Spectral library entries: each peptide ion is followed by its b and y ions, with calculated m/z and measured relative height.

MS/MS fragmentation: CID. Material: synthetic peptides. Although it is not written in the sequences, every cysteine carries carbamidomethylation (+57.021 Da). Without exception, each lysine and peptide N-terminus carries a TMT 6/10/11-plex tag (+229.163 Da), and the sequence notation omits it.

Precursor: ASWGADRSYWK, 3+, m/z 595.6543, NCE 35
188.6415 2 y1 2+
301.2073 10 b1
376.2757 48 y1
388.2393 12 b2
484.7794 100 y5 2+
487.2563 27 b7 2+
530.7723 10 b8 2+
542.2928 5 y6 2+
562.3550 62 y2
574.3187 45 b3
577.8114 5 y7 2+
606.3221 10 y8 2+
612.3040 8 b9 2+
631.3401 12 b4
699.3618 20 y9 2+
702.3773 20 b5
705.3436 18 b10 2+
725.4184 27 y3
742.8778 50 y10 2+
812.4504 43 y4
817.4042 90 b6
968.5515 2 y5

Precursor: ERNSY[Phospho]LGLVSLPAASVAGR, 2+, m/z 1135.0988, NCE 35
359.2128 5 b1
402.2459 3 y4
489.2780 11 y5
514.2984 1 y11 2+
515.3139 8 b2
560.3151 11 y6
629.3568 8 b3
631.3522 2 y7
671.3419 3 b9 2+
714.8579 2 b10 2+
716.3889 3 b4
728.4050 100 y8
771.4000 2 b11 2+
819.9263 2 b12 2+
820.9240 2 y16 2+
841.4890 34 y9
855.4449 1 b13 2+
877.9455 1 y17 2+
890.9634 4 b14 2+
928.5211 56 y10
934.4794 7 b15 2+
955.9960 28 y18 2+
959.4185 7 b5
1019.5322 7 b17 2+
1027.5895 27 y11
1048.0430 10 b18 2+
1072.5026 56 b6
1140.6736 7 y12
1197.6949 25 y13
1242.6082 19 b8
1310.7791 12 y14
1341.6765 36 b9
1428.7086 4 b10
1541.7926 25 b11
1553.8087 4 y15
1640.8407 12 y16
1709.8824 7 b13
1754.8837 9 y17
1780.9197 9 b14
1910.9847 7 y18
1967.0200 3 b16

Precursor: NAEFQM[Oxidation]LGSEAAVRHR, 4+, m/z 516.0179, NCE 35
175.1190 2 y1
344.2131 2 b1
355.2144 4 y6 2+
365.8721 2 y10 3+
415.2502 21 b2
419.7357 2 y7 2+
457.5701 10 y12 3+
463.2518 10 y8 2+
468.2790 1 y3
491.7625 100 y9 2+
506.5929 23 y13 3+
544.2928 33 b3
548.3045 41 y10 2+
567.3474 3 y4
573.2861 4 y15 3+
621.8222 65 y11 2+
629.6509 7 b15 3+
685.8515 16 y12 2+
691.3613 9 b4
709.4216 1 y6
759.3857 4 y13 2+
819.4199 6 b5
966.4553 4 b6